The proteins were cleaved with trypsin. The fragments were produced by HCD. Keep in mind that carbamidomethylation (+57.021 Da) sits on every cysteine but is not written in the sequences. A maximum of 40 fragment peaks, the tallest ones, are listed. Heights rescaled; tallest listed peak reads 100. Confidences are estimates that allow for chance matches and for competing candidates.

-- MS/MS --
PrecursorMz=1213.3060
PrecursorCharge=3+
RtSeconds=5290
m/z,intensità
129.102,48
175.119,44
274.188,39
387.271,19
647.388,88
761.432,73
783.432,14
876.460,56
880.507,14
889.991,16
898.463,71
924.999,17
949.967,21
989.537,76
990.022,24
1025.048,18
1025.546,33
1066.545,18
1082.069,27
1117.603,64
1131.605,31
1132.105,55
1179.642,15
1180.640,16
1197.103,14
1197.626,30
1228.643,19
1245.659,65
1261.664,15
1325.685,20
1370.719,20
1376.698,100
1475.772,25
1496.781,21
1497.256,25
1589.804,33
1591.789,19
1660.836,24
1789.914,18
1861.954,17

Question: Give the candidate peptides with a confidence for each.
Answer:
  ILKNEANDPALKDELLAEANVMQQLDNPYIVR (confidence 99%)

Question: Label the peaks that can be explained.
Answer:
175.119: y1
274.188: y2
387.271: y3
647.388: y5
761.432: y6
783.432: b7
876.460: y7
898.463: b8
924.999: b17 2+
989.537: y8
1025.048: b19 2+
1025.546: b19 2+ iso1
1066.545: b10
1082.069: b20 2+
1117.603: y9
1131.605: b21 2+
1132.105: b21 2+ iso1
1179.642: b11
1180.640: b11 iso1
1228.643: y10-NH3
1245.659: y10
1370.719: y24 2+
1376.698: y11
1475.772: y12
1589.804: y13
1660.836: y14
1789.914: y15

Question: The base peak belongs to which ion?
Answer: You are looking at y11 at m/z 1376.698, which corresponds to the last 11 residues (MQQLDNPYIVR), charge 1+.

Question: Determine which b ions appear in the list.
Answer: b7, b8, b10, b11, b17, b19, b20 and b21.

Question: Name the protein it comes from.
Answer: Tyrosine-protein kinase SYK (SYK, P43405), residues 403 to 434.

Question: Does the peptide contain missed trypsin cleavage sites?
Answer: Missed after K3 and K12; count 2.